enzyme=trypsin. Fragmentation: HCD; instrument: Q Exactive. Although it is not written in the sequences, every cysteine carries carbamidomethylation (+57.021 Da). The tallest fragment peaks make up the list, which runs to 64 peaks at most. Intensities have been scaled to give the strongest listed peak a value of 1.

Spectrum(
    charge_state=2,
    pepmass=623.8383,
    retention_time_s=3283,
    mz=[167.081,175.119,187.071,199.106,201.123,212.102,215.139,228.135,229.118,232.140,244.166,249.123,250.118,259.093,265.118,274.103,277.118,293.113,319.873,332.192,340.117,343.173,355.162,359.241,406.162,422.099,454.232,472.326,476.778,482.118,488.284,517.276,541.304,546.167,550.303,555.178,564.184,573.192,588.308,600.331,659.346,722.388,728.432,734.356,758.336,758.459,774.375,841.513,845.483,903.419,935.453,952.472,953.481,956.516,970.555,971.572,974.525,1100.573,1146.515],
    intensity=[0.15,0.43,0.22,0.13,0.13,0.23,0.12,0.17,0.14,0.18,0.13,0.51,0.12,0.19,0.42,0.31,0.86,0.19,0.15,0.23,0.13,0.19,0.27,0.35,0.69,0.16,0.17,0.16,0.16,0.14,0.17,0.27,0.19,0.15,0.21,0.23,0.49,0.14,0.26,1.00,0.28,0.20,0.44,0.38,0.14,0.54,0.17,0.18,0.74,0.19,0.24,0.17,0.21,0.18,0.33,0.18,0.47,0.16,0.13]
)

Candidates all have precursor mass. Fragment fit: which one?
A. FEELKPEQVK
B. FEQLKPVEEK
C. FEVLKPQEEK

A fits best.

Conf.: 99%
Fragment ions: 600.331: y5; 728.432: y6; 841.513: y7; 970.555: y8; 550.303: y9++; 277.118: b2; 406.162: b3; 1100.573: b9; 476.778: y8-H2O++; 541.304: y9-H2O++; 249.123: a2; 355.162: int PEQ; 454.232: int PEQV